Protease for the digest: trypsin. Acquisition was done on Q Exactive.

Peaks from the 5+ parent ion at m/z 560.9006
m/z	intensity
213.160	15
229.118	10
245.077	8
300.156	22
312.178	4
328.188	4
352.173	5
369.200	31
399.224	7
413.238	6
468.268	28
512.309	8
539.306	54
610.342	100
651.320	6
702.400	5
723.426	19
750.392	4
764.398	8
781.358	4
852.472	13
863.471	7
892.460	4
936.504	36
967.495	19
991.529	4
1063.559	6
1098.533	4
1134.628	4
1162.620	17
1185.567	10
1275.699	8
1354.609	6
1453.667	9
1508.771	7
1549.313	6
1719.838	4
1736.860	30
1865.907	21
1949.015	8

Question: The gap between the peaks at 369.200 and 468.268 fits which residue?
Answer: The gap comes to 99.068. The residue that fits is valine (V), residue mass 99.068.

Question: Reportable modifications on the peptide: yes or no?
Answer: Negative.

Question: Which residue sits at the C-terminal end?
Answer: Arginine, written R.

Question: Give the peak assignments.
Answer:
b2 213.16
LD internal 229.12
DE internal 245.08
LDA internal 300.16
y2 312.18
VLD internal 328.19
y3-NH3 352.17
y3 369.20
VLDA internal 399.22
LDAL internal 413.24
y4 468.27
b5 512.31
y5 539.31
y6 610.34
y7 723.43
y8 852.47
y9 967.50
y10 1098.53
y11 1185.57
b12 1275.70
b18 1949.02

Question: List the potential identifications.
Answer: LVLDALVDKNHGVIQSMDEIAAVGHR
Assignment confidence: 0.99

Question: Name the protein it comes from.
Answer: Acetate kinase (ackA, A0A0B7H073, Treponema phagedenis), residues 66 to 91.

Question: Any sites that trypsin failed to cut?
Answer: It contains 1, located after K9.

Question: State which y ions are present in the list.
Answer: y2, y3, y4, y5, y6, y7, y8, y9, y10 and y11.

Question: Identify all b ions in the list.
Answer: b2, b5, b12 and b18.